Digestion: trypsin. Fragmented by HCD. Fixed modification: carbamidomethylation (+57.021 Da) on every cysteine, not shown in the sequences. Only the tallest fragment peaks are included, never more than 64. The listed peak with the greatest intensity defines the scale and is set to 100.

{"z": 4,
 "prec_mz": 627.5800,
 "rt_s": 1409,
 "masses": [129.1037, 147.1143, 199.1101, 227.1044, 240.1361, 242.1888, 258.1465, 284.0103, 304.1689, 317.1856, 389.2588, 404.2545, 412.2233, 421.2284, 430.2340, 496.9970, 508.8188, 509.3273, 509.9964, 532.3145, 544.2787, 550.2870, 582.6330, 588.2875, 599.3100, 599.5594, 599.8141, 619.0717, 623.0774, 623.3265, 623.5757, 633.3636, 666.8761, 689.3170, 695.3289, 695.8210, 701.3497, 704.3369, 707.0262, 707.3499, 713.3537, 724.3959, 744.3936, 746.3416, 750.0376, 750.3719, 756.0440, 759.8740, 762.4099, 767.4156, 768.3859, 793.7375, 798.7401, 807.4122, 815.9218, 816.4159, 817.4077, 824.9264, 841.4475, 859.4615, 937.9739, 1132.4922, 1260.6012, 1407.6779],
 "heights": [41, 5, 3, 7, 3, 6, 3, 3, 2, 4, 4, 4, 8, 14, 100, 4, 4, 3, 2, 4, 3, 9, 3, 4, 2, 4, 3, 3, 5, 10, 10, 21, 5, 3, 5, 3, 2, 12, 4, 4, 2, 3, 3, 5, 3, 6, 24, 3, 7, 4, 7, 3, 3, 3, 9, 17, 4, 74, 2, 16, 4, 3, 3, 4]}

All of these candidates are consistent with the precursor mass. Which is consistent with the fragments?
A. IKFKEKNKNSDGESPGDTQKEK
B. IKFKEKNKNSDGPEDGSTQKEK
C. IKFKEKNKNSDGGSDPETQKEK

It's C: IKFKEKNKNSDGGSDPETQKEK. A count of matched b and y ions gives 16 for A, 16 for B and 23 for C.

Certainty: very high, 99%
Peak assignments: 129.1037 is y1-H2O | 147.1143 is y1 | 199.1101 is internal PE-CO | 227.1044 is internal PE | 242.1888 is b2 | 258.1465 is y2-H2O | 317.1856 is y5++ | 389.2588 is b3 | 404.2545 is y3 | 421.2284 is y7-H2O++ | 430.2340 is y7++ | 508.8188 is b8++ | 532.3145 is y4 | 550.2870 is b15+++ | 582.6330 is b16+++ | 588.2875 is y11++ | 599.3100 is y21++++ | 599.5594 is y21++++ isotope | 599.8141 is y21++++ 2nd isotope | 623.0774 is prec-H2O++++ | 623.3265 is prec-NH3++++ | 623.5757 is prec-NH3++++ isotope | 633.3636 is y5 | 666.8761 is b11++ | 689.3170 is y13++ | 707.0262 is y19+++ | 713.3537 is internal PETQKE | 744.3936 is y6-H2O | 746.3416 is y14++ | 756.0440 is y20+++ | 762.4099 is y6 | 767.4156 is b14++ | 798.7401 is y21+++ | 815.9218 is b15-H2O++ | 816.4159 is b15-NH3++ | 824.9264 is b15++ | 841.4475 is y7-H2O | 859.4615 is y7 | 937.9739 is b17++